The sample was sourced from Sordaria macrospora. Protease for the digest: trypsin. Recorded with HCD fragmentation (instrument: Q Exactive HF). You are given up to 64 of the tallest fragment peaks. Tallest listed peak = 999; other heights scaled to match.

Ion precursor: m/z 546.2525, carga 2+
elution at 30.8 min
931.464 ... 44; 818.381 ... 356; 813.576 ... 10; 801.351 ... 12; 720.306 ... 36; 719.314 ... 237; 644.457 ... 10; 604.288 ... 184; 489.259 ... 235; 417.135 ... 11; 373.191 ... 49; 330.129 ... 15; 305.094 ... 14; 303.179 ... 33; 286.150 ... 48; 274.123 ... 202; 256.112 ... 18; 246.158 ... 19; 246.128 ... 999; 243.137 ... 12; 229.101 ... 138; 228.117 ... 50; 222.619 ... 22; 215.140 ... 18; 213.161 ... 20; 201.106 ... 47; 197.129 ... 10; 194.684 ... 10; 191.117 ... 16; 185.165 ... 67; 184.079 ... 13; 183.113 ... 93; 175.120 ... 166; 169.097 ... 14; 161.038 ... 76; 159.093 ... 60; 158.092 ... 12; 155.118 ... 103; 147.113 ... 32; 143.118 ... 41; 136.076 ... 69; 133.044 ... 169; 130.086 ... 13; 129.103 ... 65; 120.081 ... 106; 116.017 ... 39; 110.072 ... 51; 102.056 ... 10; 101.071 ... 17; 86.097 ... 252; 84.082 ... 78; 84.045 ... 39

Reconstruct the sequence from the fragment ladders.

Precursor neutral mass is 1090.490 Da (m/z 546.2525, charge state 2+).

y fragments, read from the C-terminus, starting with one water and one proton (19.018):
y1 175.120: +156.102 = R
y2 303.179: +128.059 = Q
y3 489.259: +186.080 = W
y4 604.288: +115.029 = D
y5 719.314: +115.026 = D
y6 818.381: +99.067 = V
y7 931.464: +113.083 = L/I
Spacing between the final y ion and MH+: 160.03 = C(+57.02)

b series | from N-terminus | start H+ (1.007):
b2 274.123: +273.116 = possibly C(+57.02) + L/I, or S + W (order not shown)
b3 373.191: +99.068 = V

Result: C(+57.02)LVDDWQR, 1090.487 Da (calculated). The mass differences alone cannot distinguish L from I.

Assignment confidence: 99%
Fragment matches: immonium Q-NH3 = 84.045, immonium L/I = 86.097, immonium Q = 101.071, a1+ = 133.044, y1-NH3+ = 158.092, immonium W = 159.093, y1+ = 175.120, internal LV-CO = 185.165, internal LV = 213.161, a2+ = 246.128, b2-H2O+ = 256.112, b2+ = 274.123, y2-NH3+ = 286.150, y2+ = 303.179, internal VDD = 330.129, b3+ = 373.191, y3+ = 489.259, y4+ = 604.288, y5+ = 719.314, y6-NH3+ = 801.351, y6+ = 818.381, y7+ = 931.464